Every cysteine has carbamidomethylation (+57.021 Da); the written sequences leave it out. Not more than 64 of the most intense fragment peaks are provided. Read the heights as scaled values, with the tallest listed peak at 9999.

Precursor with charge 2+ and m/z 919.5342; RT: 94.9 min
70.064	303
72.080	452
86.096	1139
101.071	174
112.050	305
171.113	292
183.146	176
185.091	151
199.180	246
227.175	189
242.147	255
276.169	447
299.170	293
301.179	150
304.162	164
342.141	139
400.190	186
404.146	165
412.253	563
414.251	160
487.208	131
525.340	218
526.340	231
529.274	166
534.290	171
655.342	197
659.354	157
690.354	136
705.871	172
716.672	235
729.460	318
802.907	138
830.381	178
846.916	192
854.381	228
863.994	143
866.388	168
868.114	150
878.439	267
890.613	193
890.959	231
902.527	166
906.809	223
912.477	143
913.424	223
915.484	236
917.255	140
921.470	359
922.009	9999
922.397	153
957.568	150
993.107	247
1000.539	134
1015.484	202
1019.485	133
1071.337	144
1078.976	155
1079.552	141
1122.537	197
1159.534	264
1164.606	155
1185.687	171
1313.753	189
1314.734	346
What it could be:
1. GLQLLQDLDLGALLVTR - 99%
Mods: none; Chemical formula: C82H144N22O25; Calculated monoisotopic mass: 1837.0673 Da; Precursor error: -7.3 ppm; Matched intensity: 18%; Bonds covered: 8 of 16; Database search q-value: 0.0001; Source protein: Bifunctional protein HldE (hldE, A0A7L9GKJ0); Species: Pseudomonas taiwanensis; Observed mass: 1837.054 Da
Fragment annotation:
86.10: imm(L/I)
412.25: b4
72.08: imm(V)
276.17: y2
729.46: y7
299.17: b3
171.11: b2
525.34: b5
1313.75: y12
101.07: imm(Q)
1185.69: y11
957.57: y9

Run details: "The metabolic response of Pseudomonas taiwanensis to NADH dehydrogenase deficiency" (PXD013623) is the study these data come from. Material from Pseudomonas taiwanensis was analysed. The study tests whether the three respiratory-chain NADH dehydrogenases of the obligate aerobe Pseudomonas taiwanensis are essential, and how knocking out their genes affects physiology and metabolism. Proteomes of wild type and knockout strains were sampled at early, mid and late exponential growth. Cells sampled at OD600 0.5, 2.5 and after glucose depletion; proteins extracted from biomass and prepared for shotgun proteomics by a published protocol; LC-MS on an Agilent 6550 iFunnel Q-TOF. The sample: strain: VLB120; material: cells. Proteins were digested with trypsin. What were the spectra measured on? 6550 iFunnel Q-TOF LC/MS.